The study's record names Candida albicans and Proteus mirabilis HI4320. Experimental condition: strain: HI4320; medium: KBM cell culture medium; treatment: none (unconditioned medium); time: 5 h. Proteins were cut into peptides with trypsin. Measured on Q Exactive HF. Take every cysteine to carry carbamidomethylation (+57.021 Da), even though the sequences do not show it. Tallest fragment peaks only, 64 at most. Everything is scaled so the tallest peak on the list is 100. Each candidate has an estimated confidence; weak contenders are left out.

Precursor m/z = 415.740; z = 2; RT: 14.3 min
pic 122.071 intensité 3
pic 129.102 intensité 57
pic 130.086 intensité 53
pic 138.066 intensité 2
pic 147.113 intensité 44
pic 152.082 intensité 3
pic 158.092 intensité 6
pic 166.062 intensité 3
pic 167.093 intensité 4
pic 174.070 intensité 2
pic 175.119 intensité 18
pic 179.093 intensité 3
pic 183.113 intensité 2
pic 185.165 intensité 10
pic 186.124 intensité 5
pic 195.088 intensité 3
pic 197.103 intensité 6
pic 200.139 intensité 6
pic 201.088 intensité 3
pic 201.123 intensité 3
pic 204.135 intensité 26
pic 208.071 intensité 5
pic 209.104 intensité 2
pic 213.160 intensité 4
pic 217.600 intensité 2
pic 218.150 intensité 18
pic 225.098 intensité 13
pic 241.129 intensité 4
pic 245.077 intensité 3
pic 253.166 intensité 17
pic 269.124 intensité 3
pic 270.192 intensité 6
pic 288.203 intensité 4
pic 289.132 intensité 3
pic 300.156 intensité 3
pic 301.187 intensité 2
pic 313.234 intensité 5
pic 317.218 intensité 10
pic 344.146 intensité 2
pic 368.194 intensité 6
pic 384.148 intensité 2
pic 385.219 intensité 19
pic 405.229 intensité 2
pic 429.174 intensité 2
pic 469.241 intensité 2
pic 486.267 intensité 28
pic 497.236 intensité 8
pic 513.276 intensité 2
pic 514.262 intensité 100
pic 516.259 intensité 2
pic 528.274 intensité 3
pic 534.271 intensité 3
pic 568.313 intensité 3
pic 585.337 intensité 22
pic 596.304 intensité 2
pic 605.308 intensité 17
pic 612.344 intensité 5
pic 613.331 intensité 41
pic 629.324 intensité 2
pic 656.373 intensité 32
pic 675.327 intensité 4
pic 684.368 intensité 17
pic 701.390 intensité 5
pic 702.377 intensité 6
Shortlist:
1. LRDEVAK (prob. 0.50)
2. IRDEVAK (prob. 0.50)
The sequence fits with Ile and with Leu.
Matched peaks under the best match: [(147.11, "y1"), (218.15, "y2"), (317.22, "y3"), (270.19, "b2"), (385.22, "b3"), (514.26, "b4"), (613.33, "b5"), (684.37, "b6"), (129.10, "y1-H2O"), (130.09, "y1-NH3"), (200.14, "y2-H2O"), (201.12, "y2-NH3"), (253.17, "b2-NH3"), (368.19, "b3-NH3"), (497.24, "b4-NH3"), (596.30, "b5-NH3"), (486.27, "a4"), (585.34, "a5"), (656.37, "a6"), (245.08, "internal DE"), (300.16, "internal EVA"), (344.15, "internal DEV")]